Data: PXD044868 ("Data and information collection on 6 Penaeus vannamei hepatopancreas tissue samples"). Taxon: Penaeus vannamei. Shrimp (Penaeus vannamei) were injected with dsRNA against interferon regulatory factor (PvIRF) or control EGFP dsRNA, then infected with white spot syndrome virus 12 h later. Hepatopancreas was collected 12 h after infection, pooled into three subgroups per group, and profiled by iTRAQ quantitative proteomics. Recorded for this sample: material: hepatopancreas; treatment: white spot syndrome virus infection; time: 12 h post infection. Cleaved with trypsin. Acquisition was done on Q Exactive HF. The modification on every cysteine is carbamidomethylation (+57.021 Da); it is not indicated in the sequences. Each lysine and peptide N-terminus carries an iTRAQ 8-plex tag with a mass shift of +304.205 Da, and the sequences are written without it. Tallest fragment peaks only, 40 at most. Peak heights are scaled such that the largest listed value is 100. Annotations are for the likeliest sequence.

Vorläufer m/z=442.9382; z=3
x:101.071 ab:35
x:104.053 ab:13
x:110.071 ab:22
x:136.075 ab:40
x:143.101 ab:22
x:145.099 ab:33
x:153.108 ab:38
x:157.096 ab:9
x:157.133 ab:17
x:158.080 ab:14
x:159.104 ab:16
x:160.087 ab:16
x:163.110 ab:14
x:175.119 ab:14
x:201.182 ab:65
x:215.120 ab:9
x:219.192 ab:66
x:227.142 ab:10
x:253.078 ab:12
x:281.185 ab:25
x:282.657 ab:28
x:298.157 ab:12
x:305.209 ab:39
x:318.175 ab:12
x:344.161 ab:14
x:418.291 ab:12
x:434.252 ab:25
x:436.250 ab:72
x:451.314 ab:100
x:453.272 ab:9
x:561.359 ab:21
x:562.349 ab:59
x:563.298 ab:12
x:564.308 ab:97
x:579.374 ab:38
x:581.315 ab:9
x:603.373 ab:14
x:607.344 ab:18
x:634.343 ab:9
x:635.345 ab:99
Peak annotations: 451.314 (y1 +K); 579.374 (y3 +GA); 436.250 (b1 +M); 564.308 (b2 +Q); 635.345 (b3 +A); 561.359 (y3-H2O); 562.349 (y3-NH3); 607.344 (a3); 101.071 (Q immonium); 104.053 (M immonium); 305.209 (intact tag)
Possible peptides:
1) MQAIGAK	very likely, 95%
Chemical formula: C44[13C]14H103N15[15N]2O15S
Theoretical neutral mass: 1325.7951 Da
Precursor error: -1.7 ppm
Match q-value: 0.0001